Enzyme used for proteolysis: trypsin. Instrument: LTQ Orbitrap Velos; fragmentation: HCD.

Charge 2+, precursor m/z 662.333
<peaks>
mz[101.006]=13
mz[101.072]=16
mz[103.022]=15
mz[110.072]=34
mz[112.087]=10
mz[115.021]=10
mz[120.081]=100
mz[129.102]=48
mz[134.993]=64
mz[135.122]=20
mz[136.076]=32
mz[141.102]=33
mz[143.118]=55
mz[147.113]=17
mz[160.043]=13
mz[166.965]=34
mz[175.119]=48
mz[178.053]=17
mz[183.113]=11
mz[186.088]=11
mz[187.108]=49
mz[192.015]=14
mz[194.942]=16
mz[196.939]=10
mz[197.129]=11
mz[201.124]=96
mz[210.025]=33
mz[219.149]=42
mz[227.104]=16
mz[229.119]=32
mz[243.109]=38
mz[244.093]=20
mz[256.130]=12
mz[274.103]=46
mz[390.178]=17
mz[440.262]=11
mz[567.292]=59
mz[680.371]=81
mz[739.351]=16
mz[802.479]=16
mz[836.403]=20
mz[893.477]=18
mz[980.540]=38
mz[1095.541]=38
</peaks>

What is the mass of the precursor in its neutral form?
The neutral mass is 1322.651 Da, from (m/z − 1.00728) × 2.

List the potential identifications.
DLSDNVLYQTR
How sure: 0.98

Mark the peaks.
{"175.119": "y1 +R", "567.292": "y4 +YQT", "680.371": "y5 +L", "893.477": "y7 +NV", "1095.541": "y9 +SD", "229.119": "b2 +DL", "739.351": "b7-18", "201.124": "a2", "101.072": "imm Q", "112.087": "imm R-17", "136.076": "imm Y"}